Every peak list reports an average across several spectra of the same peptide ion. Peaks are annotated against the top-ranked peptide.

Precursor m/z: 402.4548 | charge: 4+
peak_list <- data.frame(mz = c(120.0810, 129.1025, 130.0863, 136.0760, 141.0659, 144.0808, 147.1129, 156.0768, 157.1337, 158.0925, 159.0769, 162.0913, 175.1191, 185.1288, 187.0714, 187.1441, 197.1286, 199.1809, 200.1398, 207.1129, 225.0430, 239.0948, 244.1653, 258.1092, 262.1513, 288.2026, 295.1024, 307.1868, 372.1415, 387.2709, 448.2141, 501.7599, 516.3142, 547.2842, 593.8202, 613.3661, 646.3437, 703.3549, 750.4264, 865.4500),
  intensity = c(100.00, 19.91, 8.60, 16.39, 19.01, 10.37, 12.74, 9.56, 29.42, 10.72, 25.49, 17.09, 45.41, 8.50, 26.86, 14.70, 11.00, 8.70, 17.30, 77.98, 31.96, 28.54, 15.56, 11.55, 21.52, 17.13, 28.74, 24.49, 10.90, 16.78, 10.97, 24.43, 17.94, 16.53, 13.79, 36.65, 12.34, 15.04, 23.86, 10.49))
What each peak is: y1+ 175.1191 | y3+ 387.2709 | y4+ 516.3142 | y5+ 613.3661 | y5++ 307.1868 | y6+ 750.4264 | y7+ 865.4500 | y8++ 501.7599 | y10++ 593.8202 | y1-NH3+ 158.0925 | a2+ 207.1129 | internal-AI-CO 157.1337 | internal-GE-CO 159.0769 | internal-AI 185.1288 | internal-GE 187.0714 | internal-GEA 258.1092 | Imm-F 120.0810
Best match: SFGEAIHDHPELVR
Confidence in the match: 0.99
Modifications: none | Elemental formula: C71H107N21O22 | Intensity explained: 57% | Backbone bonds with an ion: 8 of 13 | Source protein: Iron-sulfur cluster assembly protein SufB (sufB, P77522) | Protein positions: 168-181 | Species: Escherichia coli

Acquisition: Sample: Escherichia coli. The method of fragmentation was HCD.